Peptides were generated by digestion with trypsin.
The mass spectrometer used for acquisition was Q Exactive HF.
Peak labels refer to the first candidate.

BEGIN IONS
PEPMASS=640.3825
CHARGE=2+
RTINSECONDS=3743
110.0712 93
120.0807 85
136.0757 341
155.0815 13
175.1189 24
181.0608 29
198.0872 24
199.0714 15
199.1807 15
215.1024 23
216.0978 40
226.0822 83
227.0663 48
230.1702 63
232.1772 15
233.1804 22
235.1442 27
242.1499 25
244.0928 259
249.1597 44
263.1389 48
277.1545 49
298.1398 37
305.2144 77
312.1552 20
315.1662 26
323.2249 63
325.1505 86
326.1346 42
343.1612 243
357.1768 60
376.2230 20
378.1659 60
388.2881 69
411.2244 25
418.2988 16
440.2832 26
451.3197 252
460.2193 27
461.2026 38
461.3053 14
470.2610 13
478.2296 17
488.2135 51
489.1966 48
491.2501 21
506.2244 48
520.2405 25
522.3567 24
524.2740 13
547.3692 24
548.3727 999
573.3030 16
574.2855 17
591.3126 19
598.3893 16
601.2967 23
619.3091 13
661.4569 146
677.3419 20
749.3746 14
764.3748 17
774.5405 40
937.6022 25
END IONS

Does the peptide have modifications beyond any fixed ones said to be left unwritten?
Modified: yes (a TMTpro tag on K8).

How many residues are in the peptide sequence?
Length: 8 residues.

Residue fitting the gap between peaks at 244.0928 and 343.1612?
gap=99.0684; residue=valine (V); residue mass=99.0684

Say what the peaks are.
y2	548.3727
Y immonium	136.0757
b2	244.0928
y1	451.3197
b3	343.1612
y3	661.4569
b3-H2O	325.1505
b2-H2O	226.0822
intact tag	305.2144
internal DVY	378.1659
b4-H2O	488.2135
internal YL	277.1545
b2-NH3	227.0663
b4	506.2244
b4-NH3	489.1966
internal VY	263.1389
internal YL-CO	249.1597
b3-NH3	326.1346
y4	774.5405
a2	216.0978
internal VY-CO	235.1442
a3	315.1662
y5	937.6022
b5-H2O	601.2967
internal DV	215.1024
internal DVYL	491.2501
internal VYL	376.2230
a5	591.3126
a4	478.2296
b5	619.3091

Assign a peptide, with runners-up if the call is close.
1. QDVYLLPK[TMTpro] - 99%

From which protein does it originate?
S-adenosylhomocysteine hydrolase-like protein 1 (Ahcyl1, B5DFN2), residues 432 to 439; the same sequence is also encoded elsewhere (other genes: 1).